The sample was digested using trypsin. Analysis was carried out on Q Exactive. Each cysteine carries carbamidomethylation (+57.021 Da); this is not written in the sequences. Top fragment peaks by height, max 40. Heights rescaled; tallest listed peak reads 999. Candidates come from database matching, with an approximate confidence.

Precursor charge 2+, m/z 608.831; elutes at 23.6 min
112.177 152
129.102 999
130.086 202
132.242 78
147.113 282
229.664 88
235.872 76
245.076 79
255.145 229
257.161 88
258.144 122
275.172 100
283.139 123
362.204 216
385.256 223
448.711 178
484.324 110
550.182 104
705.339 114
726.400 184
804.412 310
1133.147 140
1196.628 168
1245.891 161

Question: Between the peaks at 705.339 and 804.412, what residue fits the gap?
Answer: The gap amounts to 99.073; the matching residue is valine (V) at residue mass 99.068.

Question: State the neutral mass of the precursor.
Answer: Multiplying (m/z − 1.00728) by 2 gives a neutral mass of 1215.647 Da.

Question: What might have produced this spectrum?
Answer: KGNIVVDESQK (prob. 0.99)

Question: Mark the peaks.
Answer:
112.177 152 ?
129.102 999 y(1)-H2O
130.086 202 y(1)-NH3
132.242 78 ?
147.113 282 y(1)
229.664 88 ?
235.872 76 ?
245.076 79 ?
255.145 229 ?
257.161 88 y(2)-H2O
258.144 122 y(2)-NH3
275.172 100 y(2)
283.139 123 b(3)-NH3
362.204 216 y(3)
385.256 223 ?
448.711 178 ?
484.324 110 ?
550.182 104 ?
705.339 114 y(6)
726.400 184 b(7)
804.412 310 y(7)
1133.147 140 ?
1196.628 168 ?
1245.891 161 ?